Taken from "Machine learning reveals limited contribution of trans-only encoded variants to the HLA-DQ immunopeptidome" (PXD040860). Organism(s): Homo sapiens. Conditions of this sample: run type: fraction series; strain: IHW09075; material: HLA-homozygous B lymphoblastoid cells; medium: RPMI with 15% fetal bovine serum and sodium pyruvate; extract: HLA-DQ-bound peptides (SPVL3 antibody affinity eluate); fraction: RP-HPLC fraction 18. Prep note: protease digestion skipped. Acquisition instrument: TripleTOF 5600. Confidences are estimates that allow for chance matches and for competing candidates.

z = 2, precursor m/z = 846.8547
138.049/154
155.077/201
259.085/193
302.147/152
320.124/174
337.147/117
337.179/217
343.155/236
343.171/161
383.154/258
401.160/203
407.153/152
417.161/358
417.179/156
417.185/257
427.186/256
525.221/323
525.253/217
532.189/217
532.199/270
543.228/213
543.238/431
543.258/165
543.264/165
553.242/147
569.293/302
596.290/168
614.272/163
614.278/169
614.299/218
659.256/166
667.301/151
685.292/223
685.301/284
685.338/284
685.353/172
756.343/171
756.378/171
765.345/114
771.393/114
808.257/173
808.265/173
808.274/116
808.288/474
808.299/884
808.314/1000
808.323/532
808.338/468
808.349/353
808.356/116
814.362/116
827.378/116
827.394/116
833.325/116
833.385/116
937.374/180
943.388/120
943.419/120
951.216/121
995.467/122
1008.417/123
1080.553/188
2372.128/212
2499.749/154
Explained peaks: 808.299 -> y7, 937.374 -> y8, 1008.417 -> y9, 401.160 -> b4, 543.238 -> b6, 614.278 -> b7, 685.301 -> b8, 756.343 -> b9, 259.085 -> y2-H2O, 383.154 -> b4-H2O, 525.221 -> b6-H2O, 596.290 -> b7-H2O, 667.301 -> b8-H2O, 302.147 -> PGF internal, 320.124 -> GFD internal, 343.155 -> AEAA internal, 417.179 -> PGFD internal, 532.199 -> PGFDD internal
Candidate: EAEAAAAAAEPGFDDEE
Certainty: fairly high
Elemental formula: C70H101N17O32
Monoisotopic mass: 1691.6799 Da
Mass error: +8.9 ppm
Share of listed intensity explained: 31%
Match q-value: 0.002
Source protein: E3 ubiquitin-protein ligase RNF19B (RNF19B, Q6ZMZ0)
Residues: 89-105
Precursor neutral mass: 1691.695 Da